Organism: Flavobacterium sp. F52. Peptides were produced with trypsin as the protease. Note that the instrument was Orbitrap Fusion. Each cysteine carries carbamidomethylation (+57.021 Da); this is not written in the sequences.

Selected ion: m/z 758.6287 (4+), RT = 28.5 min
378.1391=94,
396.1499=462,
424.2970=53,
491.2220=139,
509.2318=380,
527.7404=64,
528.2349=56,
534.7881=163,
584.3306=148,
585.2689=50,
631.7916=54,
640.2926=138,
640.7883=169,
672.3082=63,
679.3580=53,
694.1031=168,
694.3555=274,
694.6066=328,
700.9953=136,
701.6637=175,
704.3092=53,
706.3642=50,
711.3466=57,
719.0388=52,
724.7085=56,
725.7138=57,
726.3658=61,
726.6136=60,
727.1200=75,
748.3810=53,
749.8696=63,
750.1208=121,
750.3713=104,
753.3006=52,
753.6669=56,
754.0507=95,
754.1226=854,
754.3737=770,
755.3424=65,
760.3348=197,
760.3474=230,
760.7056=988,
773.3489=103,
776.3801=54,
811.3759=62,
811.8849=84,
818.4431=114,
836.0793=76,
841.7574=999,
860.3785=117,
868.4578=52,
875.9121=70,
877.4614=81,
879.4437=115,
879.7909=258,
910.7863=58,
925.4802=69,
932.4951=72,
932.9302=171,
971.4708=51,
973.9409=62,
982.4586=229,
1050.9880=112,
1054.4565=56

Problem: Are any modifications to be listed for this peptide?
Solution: No, nothing to report.

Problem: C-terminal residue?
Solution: Residue: arginine (R).

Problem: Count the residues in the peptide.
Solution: Peptide length = 27 residues.

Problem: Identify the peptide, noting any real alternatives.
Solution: EEHIPVLIHVNELTQPQGHSTSGSHER (0.99)

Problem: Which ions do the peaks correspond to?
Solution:
841.76 y23+++
754.12 precursor-H2O++++
754.37 precursor-NH3++++
396.15 b3
509.23 b4
694.61 y25++++ M+2
694.36 y25++++ M+1
982.46 y18++
932.93 y17++
640.79 y12++ M+1
694.10 y25++++
534.79 b9++
584.33 b10++
491.22 b4-H2O
640.29 y12++
701.00 y19+++
860.38 y8
879.44 y24+++
818.44 b7
1050.99 y19++
773.35 y7
378.14 b3-H2O
811.88 y15++ M+1
875.91 y16++
925.48 b16++
755.34 y7-H2O
527.74 y10++
672.31 y6
811.38 y15++
973.94 y18-NH3++
726.37 y26++++
726.61 y26++++ M+1
724.71 b19+++
1054.46 y10
631.79 y12-NH3++
776.38 y21+++
704.31 y13++
868.46 b15-NH3++
585.27 y5